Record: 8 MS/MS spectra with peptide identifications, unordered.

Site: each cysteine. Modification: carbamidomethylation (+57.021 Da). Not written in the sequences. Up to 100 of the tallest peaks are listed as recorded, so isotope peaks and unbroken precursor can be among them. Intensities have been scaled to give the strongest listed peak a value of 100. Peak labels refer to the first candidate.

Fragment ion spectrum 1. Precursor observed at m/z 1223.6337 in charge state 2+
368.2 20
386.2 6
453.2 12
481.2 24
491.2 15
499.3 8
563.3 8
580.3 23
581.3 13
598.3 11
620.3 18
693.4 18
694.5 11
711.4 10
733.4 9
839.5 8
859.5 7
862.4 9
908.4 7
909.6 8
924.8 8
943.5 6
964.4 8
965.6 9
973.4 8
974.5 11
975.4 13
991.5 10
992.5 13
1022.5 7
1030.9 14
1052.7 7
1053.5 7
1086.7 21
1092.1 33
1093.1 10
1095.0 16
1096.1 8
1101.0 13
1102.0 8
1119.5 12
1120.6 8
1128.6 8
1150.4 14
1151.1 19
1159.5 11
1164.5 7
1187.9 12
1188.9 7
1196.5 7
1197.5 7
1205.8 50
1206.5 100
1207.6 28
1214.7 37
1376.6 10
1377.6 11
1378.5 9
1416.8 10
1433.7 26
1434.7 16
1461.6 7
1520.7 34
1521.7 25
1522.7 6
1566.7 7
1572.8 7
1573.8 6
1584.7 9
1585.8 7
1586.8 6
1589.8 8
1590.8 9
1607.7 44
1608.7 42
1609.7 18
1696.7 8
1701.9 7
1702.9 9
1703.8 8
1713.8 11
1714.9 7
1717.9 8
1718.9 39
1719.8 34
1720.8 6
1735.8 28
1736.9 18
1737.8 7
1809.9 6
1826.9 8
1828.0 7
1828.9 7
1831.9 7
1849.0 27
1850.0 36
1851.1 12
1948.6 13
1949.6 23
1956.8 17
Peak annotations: 491.2 y4, 620.3 y5, 733.4 y6, 862.4 y7, 991.5 y8, 1119.5 y9, 1206.5 y10, 1376.6 y12, 1433.7 y13, 1520.7 y14, 1607.7 y15, 1735.8 y16, 1849.0 y17, 1030.9 y19^2, 1095.0 y20^2, 1159.5 y21^2, 386.2 b3, 499.3 b4, 598.3 b5, 711.4 b6, 839.5 b7, 1584.7 b15, 1713.8 b16, 1826.9 b17, 1101.0 b20^2, 973.4 y8-H2O, 1589.8 y15-H2O, 859.5 y16-H2O^2, 1831.9 y17-NH3, 965.6 y18-H2O^2, 368.2 b3-H2O, 481.2 b4-H2O, 580.3 b5-H2O, 693.4 b6-H2O, 908.4 b8-H2O, 1566.7 b15-H2O, 1809.9 b17-NH3, 1092.1 b20-H2O^2, 974.5 y18^2 or y8-NH3, 1214.7 precursor-H2O^2, 1120.6 y9 M+1, 1207.6 y10 M+1, 1434.7 y13 M+1, 1521.7 y14 M+1, 1585.8 b15 M+1, 1608.7 y15 M+1, 1714.9 b16 M+1, 1736.9 y16 M+1, 1828.0 b17 M+1, 1850.0 y17 M+1
First choice: EQQIVIQSSGGLSKEEIENMVK
Probability: 0.99
PTMs: none
Share of listed intensity explained: 60%
Residues whose order the peaks leave open: G11-L12, N19-M20, V21-K22

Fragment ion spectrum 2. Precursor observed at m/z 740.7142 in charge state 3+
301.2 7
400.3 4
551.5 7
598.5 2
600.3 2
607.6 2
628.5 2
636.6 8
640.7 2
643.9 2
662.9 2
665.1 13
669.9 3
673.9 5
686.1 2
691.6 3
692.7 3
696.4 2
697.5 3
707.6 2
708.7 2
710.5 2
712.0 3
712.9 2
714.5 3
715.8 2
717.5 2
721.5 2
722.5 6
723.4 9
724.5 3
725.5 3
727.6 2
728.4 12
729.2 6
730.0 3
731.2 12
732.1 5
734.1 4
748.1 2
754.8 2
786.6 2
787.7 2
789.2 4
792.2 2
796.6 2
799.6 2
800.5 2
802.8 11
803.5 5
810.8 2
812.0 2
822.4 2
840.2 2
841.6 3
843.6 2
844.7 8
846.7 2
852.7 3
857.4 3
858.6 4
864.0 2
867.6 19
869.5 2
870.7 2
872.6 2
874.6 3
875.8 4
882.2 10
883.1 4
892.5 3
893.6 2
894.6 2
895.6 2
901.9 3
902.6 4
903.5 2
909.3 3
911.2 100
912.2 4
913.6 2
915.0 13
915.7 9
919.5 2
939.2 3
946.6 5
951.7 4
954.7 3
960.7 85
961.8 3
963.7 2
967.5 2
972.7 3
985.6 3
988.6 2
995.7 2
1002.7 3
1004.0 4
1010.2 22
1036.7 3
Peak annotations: 665.1 y13^2, 802.8 y15^2, 867.6 y16^2, 911.2 y17^2, 960.7 y18^2, 1010.2 y19^2, 301.2 b3, 400.3 b4, 892.5 b8, 728.4 b7-NH3
First choice: SNVVSEEFGGITQHIGAFTVK
Probability: 0.99
PTMs: none
Share of listed intensity explained: 48%
Residues whose order the peaks leave open: S1-N2, E7-F8, G9-K21

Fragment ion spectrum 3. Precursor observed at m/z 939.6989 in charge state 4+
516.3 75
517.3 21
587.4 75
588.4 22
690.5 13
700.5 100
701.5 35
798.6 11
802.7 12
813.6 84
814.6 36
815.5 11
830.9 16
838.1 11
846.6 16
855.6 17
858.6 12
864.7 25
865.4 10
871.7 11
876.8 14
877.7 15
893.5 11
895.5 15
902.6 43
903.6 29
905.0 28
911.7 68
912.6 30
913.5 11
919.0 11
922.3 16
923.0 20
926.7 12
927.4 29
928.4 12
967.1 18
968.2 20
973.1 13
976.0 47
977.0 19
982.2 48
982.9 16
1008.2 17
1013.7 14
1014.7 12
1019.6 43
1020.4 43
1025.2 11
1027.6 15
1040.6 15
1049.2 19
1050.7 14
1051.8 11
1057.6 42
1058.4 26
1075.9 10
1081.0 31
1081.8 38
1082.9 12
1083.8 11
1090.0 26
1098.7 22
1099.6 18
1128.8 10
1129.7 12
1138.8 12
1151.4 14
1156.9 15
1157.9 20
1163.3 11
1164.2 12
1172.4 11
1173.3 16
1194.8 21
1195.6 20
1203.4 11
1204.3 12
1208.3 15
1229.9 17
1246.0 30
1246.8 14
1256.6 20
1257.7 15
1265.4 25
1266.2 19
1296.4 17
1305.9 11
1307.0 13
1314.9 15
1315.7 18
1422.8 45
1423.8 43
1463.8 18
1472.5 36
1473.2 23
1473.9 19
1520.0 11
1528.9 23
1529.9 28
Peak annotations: 516.3 y4, 587.4 y5, 700.5 y6, 813.6 y7, 912.6 y8, 1027.6 y9, 968.2 y17^2, 1081.8 y19^2, 1138.8 y20^2, 690.5 b11^2, 911.7 b15^2, 1049.2 b17^2, 1098.7 b18^2, 1229.9 b20^2, 1265.4 b21^2, 1314.9 b22^2, 1422.8 b24^2, 1472.5 b25^2, 1528.9 b26^2, 517.3 y4 M+1, 588.4 y5 M+1, 701.5 y6 M+1, 814.6 y7 M+1, 913.5 y8 M+1
First choice: EIYCHQTCATDTNNIQFVFDAVTDVIIANNLR
Probability: 0.99
PTMs: only the fixed ones
Share of listed intensity explained: 37%
Residues whose order the peaks leave open: E1-D11, N14-I15, Q16-F17, F19-D20, N29-R32

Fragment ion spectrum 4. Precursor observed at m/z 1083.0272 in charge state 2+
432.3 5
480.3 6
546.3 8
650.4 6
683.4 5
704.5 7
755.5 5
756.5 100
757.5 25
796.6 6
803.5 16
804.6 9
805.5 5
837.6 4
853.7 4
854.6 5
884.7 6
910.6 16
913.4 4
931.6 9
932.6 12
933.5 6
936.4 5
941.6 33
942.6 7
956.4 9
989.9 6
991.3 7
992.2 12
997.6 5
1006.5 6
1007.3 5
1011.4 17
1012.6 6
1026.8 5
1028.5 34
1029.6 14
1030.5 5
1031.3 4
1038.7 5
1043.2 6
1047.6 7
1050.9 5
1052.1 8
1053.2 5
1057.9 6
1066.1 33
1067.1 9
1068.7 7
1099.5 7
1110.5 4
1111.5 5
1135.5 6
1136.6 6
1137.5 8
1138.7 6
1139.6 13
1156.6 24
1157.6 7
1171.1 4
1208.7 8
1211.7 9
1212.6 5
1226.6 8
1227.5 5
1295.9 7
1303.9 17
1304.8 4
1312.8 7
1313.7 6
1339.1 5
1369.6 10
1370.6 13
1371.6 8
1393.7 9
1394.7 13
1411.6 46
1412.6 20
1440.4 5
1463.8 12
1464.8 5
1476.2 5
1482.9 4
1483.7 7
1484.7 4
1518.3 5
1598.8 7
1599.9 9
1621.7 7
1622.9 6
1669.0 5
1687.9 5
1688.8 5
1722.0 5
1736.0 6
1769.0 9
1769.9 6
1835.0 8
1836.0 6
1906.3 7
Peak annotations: 480.3 y4, 650.4 y6, 1110.5 y10, 1211.7 y11, 1369.6 y13, 683.4 b7, 796.6 b8, 1038.7 b11-NH3, 1669.0 b17-NH3, 1212.6 y11 M+1
First choice: GQVIGIDLGTTNSCVAVM(ox)EGK
Probability: 0.90
PTMs: oxidation on M18
Share of listed intensity explained: 6%
Residues whose order the peaks leave open: G1-D7, G9-T10, N12-V15, A16-V17, M18-K21

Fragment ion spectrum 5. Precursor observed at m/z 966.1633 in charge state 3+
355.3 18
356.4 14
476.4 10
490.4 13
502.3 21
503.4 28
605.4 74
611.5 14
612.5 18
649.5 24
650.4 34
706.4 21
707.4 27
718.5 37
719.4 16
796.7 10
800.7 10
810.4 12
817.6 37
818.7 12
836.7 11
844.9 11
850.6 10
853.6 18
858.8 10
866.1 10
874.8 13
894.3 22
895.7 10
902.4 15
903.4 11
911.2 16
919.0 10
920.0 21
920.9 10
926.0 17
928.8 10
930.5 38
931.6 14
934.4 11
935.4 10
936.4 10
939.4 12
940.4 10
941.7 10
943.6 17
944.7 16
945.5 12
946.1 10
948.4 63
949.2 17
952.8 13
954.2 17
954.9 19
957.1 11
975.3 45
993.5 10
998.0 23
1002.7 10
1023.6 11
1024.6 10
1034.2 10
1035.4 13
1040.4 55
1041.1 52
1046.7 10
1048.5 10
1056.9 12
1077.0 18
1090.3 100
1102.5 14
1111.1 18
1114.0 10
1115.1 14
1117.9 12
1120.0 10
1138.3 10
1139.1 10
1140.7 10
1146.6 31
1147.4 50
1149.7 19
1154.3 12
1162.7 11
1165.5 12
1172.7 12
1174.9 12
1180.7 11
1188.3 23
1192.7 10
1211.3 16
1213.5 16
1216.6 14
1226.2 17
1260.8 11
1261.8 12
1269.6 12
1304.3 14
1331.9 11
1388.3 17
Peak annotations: 490.4 y4, 605.4 y5, 718.5 y6, 817.6 y7, 930.5 y8, 1180.7 y10, 926.0 y16^2, 1165.5 y20^2, 1046.7 b9, 1260.8 b11, 1040.4 b18^2, 1090.3 b19^2, 1146.6 b20^2, 1304.3 b23^2, 1162.7 y10-H2O, 975.3 b17-H2O^2, 719.4 y6 M+1, 818.7 y7 M+1, 931.6 y8 M+1
First choice: LLDLLNNYSTLLDEVSYLVLDEADR
Probability: 0.90
PTMs: none
Share of listed intensity explained: 31%
Residues whose order the peaks leave open: L1-L5, N6-S9, T10-L11, L12-V15, S16-Y17, E22-A23, D24-R25

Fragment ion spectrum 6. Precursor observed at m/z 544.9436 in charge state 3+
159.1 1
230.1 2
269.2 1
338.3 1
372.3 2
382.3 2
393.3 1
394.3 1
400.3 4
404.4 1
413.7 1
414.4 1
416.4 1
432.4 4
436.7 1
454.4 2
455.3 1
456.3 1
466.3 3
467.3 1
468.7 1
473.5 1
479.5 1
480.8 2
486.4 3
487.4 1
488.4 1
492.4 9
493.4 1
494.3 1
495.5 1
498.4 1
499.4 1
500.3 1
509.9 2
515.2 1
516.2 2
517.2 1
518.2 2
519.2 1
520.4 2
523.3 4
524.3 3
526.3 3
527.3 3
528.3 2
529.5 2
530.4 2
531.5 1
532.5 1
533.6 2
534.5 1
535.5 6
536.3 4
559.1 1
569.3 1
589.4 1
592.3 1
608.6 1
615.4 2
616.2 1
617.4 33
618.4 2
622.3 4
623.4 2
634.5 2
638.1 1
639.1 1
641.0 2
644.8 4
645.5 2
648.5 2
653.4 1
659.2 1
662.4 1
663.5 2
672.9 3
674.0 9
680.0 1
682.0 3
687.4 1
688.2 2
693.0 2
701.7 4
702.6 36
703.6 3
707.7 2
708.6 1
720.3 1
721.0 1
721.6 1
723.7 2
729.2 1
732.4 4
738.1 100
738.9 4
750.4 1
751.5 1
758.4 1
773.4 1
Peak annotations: 617.4 y10^2, 674.0 y11^2, 702.6 y12^2, 738.1 y13^2, 492.4 y13^3, 400.3 b5, 615.4 b12^2
First choice: SAAGLFDVSHMLQTR
Probability: 0.99
PTMs: none
Share of listed intensity explained: 54%
Organism: Magallana gigas
Residues whose order the peaks leave open: S1-A2, F6-L12, Q13-R15

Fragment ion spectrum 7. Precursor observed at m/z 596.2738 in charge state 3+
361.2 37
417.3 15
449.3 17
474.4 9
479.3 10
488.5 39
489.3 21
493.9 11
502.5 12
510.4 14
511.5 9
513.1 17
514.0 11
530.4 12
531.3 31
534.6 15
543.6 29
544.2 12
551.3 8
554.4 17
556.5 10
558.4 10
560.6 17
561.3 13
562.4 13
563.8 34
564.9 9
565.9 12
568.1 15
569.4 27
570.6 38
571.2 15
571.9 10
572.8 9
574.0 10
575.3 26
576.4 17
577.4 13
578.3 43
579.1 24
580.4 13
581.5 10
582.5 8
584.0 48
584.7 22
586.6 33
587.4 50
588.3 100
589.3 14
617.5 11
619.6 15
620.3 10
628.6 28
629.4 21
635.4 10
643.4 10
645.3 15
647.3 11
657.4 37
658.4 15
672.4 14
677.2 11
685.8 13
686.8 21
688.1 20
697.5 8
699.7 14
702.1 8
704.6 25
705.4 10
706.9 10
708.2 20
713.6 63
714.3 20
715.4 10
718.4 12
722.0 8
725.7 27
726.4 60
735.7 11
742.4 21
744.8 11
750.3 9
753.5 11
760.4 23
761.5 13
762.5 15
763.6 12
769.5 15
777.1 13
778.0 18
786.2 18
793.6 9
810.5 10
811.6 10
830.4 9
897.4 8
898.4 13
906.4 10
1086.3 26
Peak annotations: 361.2 y3, 474.4 y4, 531.3 y5, 588.3 y6, 830.4 y8, 570.6 y10^2, 647.3 b6, 479.3 b8^2, 1086.3 b9, 657.4 b12^2, 713.6 b13^2, 742.4 b14^2, 589.3 y6 M+1
First choice: EAFNNAYM(ox)ELGGLGER
Probability: 0.99
PTMs: oxidation on M8
Share of listed intensity explained: 22%
Residues whose order the peaks leave open: E1-A6, Y7-M8, E15-R16

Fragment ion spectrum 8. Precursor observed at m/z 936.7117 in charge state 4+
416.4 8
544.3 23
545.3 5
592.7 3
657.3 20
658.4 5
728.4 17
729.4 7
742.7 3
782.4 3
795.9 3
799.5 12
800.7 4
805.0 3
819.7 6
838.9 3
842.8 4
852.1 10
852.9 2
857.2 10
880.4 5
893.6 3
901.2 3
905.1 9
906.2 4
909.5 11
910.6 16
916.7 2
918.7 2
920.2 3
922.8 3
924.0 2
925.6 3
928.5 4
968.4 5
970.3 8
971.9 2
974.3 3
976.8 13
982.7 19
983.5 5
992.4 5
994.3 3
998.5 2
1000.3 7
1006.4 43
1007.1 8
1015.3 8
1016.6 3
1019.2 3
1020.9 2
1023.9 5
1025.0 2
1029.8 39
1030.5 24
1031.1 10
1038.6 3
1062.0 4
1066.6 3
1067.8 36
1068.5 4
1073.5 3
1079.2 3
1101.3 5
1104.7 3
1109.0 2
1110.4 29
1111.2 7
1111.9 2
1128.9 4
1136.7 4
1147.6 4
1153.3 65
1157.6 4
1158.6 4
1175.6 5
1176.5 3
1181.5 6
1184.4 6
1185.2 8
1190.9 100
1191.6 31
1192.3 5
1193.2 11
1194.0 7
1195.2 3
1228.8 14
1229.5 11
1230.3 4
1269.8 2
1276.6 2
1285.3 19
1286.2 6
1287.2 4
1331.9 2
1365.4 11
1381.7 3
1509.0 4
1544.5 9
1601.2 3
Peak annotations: 416.4 y3, 544.3 y4, 657.3 y5, 728.4 y6, 799.5 y7, 928.5 y8, 1015.3 y9, 1175.6 y10, 1193.2 b23^2, 1228.8 b24^2, 1285.3 b25^2, 857.2 b25^3, 1365.4 b26^2, 982.7 b28^3, 1006.4 b29^3, 1544.5 b30^2, 1029.8 b30^3, 1067.8 b31^3, 1153.3 b33^3, 1190.9 b34^3, 910.6 y8-H2O or b26^3, 545.3 y4 M+1, 658.4 y5 M+1, 729.4 y6 M+1, 1176.5 y10 M+1
First choice: LADDVDLEQVAQETHGHVGADLAALCSEAALQQIR
Probability: 0.99
PTMs: only the fixed ones
Share of listed intensity explained: 56%
Residues whose order the peaks leave open: L1-A23

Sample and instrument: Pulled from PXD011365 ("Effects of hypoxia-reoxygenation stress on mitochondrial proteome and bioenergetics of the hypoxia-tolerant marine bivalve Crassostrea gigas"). organism=Magallana gigas. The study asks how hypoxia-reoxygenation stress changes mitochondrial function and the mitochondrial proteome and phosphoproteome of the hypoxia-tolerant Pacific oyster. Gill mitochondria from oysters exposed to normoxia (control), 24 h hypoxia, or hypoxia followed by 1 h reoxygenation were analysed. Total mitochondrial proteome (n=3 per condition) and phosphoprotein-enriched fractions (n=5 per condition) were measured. Proteins were proteolysed with trypsin. Low-resolution MS/MS; allow 0.5 m/z on fragment masses.